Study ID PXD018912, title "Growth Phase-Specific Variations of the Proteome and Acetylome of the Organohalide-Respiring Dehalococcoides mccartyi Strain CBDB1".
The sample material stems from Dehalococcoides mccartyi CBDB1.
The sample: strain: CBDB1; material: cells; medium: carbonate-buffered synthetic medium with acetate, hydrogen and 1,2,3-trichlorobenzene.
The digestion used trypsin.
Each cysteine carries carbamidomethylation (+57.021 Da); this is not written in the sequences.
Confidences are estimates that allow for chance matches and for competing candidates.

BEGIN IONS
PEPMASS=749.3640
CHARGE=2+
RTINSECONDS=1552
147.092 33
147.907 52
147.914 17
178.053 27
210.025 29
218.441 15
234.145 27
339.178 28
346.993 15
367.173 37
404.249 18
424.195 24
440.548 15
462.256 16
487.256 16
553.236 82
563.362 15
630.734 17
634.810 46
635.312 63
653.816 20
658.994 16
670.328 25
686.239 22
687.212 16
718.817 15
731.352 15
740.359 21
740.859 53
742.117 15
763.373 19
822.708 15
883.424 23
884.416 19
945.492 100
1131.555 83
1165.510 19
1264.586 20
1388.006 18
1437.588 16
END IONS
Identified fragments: y9 945.492; y11 1131.555; b6 553.236; y12^2+ M+1 635.312; y12^2+ 634.810; b4 367.173; a4 339.178; y2 234.145; y13^2+ 670.328; b5 424.195; parent-H2O^2+ 740.359; b13 1264.586; b12 1165.510; b8 763.373; y4 462.256
Possible identities:
1. ASAHGEPLGTDEVSK	0.99
Mods: none
Chemical formula: C62H100N18O25
Theoretical neutral mass: 1496.7107 Da
Error: +1.8 ppm
Bond coverage: 9 of 14
Organism: Dehalococcoides mccartyi
Measured neutral mass: 1496.713 Da
Residues whose order the peaks leave open: A1-S2, P7-L8, G9-D11, S14-K15